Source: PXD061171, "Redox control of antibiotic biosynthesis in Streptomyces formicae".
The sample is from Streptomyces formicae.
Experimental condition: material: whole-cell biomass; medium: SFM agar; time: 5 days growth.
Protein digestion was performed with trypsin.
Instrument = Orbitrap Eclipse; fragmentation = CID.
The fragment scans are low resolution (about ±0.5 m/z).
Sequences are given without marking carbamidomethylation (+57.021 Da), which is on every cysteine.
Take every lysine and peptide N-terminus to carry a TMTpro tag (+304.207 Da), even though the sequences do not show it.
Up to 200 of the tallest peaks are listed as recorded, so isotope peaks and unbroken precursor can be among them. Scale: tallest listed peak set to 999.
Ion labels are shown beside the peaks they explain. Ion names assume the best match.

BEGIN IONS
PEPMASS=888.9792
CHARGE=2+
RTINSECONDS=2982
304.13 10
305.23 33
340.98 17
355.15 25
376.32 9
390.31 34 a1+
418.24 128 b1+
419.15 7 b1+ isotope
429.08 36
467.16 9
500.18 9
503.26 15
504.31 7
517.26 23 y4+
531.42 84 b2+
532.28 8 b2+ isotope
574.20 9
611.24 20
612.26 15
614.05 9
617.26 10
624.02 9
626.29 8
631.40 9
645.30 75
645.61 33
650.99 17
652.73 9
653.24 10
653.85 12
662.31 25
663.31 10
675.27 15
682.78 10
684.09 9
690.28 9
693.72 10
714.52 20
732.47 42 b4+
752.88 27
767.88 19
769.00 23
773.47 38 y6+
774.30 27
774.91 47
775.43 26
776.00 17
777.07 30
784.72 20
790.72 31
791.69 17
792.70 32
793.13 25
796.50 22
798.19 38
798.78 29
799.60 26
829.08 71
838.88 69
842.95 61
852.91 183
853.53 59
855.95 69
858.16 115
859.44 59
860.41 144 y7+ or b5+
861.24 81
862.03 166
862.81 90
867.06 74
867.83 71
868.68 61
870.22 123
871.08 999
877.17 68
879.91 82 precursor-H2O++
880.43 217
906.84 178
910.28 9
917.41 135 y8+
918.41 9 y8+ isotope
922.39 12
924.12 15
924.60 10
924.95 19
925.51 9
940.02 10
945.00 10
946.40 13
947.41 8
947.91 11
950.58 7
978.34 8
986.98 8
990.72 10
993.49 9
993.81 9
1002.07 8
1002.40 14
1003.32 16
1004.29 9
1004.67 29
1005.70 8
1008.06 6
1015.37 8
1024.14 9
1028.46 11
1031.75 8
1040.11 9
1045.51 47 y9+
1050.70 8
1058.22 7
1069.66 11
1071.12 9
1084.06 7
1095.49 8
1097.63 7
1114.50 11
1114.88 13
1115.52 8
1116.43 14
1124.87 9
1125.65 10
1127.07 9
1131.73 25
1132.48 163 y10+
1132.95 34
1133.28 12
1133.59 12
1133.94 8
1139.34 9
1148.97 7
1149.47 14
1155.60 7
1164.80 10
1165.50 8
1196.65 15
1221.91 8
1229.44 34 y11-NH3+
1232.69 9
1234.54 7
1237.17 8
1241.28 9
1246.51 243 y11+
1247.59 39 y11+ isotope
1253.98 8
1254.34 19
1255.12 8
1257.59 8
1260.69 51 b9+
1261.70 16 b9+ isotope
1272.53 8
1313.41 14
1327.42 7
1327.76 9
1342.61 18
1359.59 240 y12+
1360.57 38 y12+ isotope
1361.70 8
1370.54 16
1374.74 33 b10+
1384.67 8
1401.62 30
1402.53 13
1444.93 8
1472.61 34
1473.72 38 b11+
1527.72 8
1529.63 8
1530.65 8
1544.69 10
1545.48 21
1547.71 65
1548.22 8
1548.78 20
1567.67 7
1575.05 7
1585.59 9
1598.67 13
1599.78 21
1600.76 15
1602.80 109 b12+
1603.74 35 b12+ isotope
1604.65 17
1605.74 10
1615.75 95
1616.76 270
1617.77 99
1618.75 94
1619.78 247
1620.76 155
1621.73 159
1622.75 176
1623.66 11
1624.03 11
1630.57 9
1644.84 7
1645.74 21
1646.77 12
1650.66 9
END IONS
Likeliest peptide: LINSQGSQQNVER
Conf.: confident, 99%
Modifications: only the fixed ones | Monoisotopic mass: 1775.9451 Da | Explained intensity: 22% | Bonds covered: 10 of 12 | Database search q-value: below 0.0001 | Order not shown by the fragments: G6-S7